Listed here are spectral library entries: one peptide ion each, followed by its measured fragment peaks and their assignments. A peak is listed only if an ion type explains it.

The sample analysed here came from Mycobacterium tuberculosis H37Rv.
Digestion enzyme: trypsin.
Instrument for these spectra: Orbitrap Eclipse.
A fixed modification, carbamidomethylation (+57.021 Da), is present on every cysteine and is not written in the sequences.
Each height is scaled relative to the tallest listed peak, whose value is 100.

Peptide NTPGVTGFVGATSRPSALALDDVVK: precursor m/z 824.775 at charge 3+
120.08[9%] [immonium F]
129.07[6%] [int GA]
129.10[11%] [y(1)-H2O]
130.09[7%] [y(1)-NH3]
147.11[16%] [y(1)]
155.08[41%] [int PG]
188.10[27%] [a(2)]
216.10[15%] [b(2)]
246.18[22%] [y(2)]
254.15[33%] [int PGV]
306.14[7%] [int TGF]
345.25[11%] [y(3)]
355.20[13%] [int TPGV]
460.28[16%] [y(4)]
559.28[14%] [int PGVTGF]
688.39[12%] [y(6)]
753.08[53%] [y(23)+++]
800.44[41%] [y(16)++]
819.10[9%] [precursor-NH3+++]
849.97[28%] [y(17)++]
872.52[13%] [y(8)]
923.51[17%] [y(18)++]
952.02[53%] [y(19)++]
1002.55[100%] [y(20)++]
1007.03[10%] [b(21)++]
1052.07[12%] [y(21)++]
1052.58[18%] [y(21)++ 13C]
1080.59[31%] [y(22)++]
1129.11[67%] [y(23)++]
Certainty: very high

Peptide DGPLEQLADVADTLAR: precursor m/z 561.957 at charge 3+
175.12[15%] [y(1)]
183.15[6%] [int PL-CO]
187.07[6%] [int AD]
211.14[5%] [int PL]
246.16[14%] [y(2)]
258.11[4%] [int EQ]
270.11[11%] [b(3)]
300.16[5%] [int LAD]
314.67[6%] [y(6)-H2O++]
340.19[6%] [int PLE]
355.20[10%] [a(4)]
359.24[13%] [y(3)]
383.19[6%] [b(4)]
428.22[14%] [int QLAD]
460.29[45%] [y(4)]
494.22[9%] [b(5)-H2O]
512.24[16%] [b(5)]
557.30[5%] [y(5)-H2O]
558.29[5%] [y(5)-NH3]
575.32[83%] [y(5)]
622.28[7%] [b(6)-H2O]
628.34[10%] [y(6)-H2O]
640.29[26%] [b(6)]
646.35[100%] [y(6)]
735.37[6%] [b(7)-H2O]
736.36[5%] [b(7)-NH3]
745.42[20%] [y(7)]
753.38[19%] [b(7)]
824.41[9%] [b(8)]
860.45[46%] [y(8)]
931.48[14%] [y(9)]
939.44[26%] [b(9)]
Certainty: very high